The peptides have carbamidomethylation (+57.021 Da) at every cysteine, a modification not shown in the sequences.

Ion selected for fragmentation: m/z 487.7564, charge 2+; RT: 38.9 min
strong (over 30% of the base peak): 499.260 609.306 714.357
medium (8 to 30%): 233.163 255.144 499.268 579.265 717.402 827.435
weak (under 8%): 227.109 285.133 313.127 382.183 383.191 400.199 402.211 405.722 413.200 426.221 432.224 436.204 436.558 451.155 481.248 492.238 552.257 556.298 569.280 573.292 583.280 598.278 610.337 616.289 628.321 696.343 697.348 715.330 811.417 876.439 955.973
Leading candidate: FLSQPFHV
Chance of being right: 99%
Also possible: nothing close
Molecular formula: C48H67N11O11 | Source protein: ATP synthase subunit beta (atpD, Q9A2V9) | Protein positions: 475-482 | Taxon: Caulobacter vibrioides | Precursor neutral mass: 973.498 Da | Specificity: one end was not made by the enzyme | Order not shown by the fragments: S3-Q4, H7-V8
Annotated peaks:
y6	714.357
a2	233.163
y4	499.268
y7	827.435
y2	255.144
internal PFH	382.183
internal FH	285.133
b5	573.292
y3	402.211
y6-H2O	696.343

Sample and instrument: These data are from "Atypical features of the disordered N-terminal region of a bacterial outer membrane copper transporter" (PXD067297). Species sampled: Caulobacter vibrioides NA1000. The sample: strain: NA1000; medium: PYE. Digested with trypsin. Instrument = timsTOF Pro.